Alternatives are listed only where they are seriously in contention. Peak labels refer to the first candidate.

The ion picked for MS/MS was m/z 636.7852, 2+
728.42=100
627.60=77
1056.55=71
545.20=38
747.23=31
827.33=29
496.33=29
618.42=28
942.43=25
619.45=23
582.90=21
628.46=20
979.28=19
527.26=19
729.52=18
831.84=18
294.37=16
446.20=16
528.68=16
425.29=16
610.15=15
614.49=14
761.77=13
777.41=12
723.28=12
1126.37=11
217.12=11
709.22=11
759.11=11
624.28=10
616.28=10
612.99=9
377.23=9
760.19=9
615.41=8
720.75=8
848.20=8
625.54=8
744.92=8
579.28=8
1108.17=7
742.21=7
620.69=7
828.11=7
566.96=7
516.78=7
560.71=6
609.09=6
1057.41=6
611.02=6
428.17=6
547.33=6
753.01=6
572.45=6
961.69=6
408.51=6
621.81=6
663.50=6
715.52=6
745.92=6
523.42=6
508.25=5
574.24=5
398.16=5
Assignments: 294.37 is y(2), 425.29 is y(3), 496.33 is y(4), 728.42 is y(6), 827.33 is y(7), 942.43 is y(8), 1056.55 is y(9), 217.12 is b(2), 446.20 is b(4), 545.20 is b(5), 777.41 is b(7), 979.28 is b(9), 1126.37 is b(10), 428.17 is b(4)-H2O, 527.26 is b(5)-H2O, 729.52 is y(6) isotope, 1057.41 is y(9) isotope
ID: SENDVTMAMFK
Posterior probability: 0.99
Modifications: none
Elemental formula: C53H85N13O19S2
Precursor error: +2.5 ppm
Intensity explained: 45%
Backbone bonds with an ion: 8 of 10
Protein: Late endosomal/lysosomal adaptor and MAPK and MTOR activator 5 (A0A8W8M3A1)
Stretches of unproven order: S1-E2, T6-M7

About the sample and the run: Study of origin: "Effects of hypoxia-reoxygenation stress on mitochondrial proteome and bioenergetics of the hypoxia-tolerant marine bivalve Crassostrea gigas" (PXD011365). In terms of species, the sample is from Magallana gigas. Experimental condition: material: gill mitochondria. The digesting enzyme was trypsin. Fragmentation by CID. Low-resolution MS/MS; allow 0.5 m/z on fragment masses.